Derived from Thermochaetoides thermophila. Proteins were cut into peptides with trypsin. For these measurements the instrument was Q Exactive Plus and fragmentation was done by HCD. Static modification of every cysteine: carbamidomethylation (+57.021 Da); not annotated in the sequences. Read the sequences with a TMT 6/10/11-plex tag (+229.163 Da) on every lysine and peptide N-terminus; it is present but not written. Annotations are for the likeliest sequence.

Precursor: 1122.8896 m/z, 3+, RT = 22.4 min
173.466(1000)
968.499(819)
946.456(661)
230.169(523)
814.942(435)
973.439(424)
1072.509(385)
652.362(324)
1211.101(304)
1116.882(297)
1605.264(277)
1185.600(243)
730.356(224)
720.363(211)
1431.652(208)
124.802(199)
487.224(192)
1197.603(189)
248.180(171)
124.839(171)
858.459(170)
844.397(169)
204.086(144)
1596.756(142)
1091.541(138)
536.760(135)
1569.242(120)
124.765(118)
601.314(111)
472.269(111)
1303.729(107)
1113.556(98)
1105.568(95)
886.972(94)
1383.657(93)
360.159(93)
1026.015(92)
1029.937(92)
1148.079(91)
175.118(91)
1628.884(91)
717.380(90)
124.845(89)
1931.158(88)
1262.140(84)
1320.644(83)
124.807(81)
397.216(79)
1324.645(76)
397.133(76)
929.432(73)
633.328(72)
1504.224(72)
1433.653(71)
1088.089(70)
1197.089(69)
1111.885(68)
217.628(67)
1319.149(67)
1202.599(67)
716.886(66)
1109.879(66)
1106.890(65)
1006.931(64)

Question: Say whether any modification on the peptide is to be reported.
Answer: No reportable modification.

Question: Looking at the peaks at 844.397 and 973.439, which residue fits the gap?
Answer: A residue mass of 129.043, that of glutamate (E), matches the observed gap of 129.042.

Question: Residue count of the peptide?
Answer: The peptide is 27 residues long.

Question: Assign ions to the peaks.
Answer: y_1 +R = 175.12; y_7 = 633.33; y_8 +S = 720.36; y_10 +PE = 946.46; y_11 +K = 1303.73; y_11^2 = 652.36; y_12^2 +E = 716.89; y_14 +PV = 1628.88; y_14^2 = 814.94; y_15^2 +S = 858.46; y_16^2 +G = 886.97; y_17^2 +Y = 968.50; y_18^2 +D = 1026.02; y_19^2 +M = 1091.54; y_20^2 +L = 1148.08; y_21^2 +V = 1197.60; y_22^2 +E = 1262.14; y_23^2 +N = 1319.15; y_24^2 +E = 1383.66; b_2 +NQ = 472.27; b_3 +E = 601.31; b_4 +E = 730.36; b_5 +N = 844.40; b_6 +E = 973.44; b_7 +V = 1072.51; b_8 +L = 1185.60; b_10 +MD = 1431.65; b_17^2 = 1211.10; b_26^2 = 1596.76; y_10-17 = 929.43; b_17-17^2 = 1202.60; parent-18^3 = 1116.88; int. LMD = 360.16; tag ion = 230.17

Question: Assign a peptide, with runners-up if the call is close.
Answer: NQEENEVLMDYGSPVEKPESGGSLSGR
How sure: secure, 99%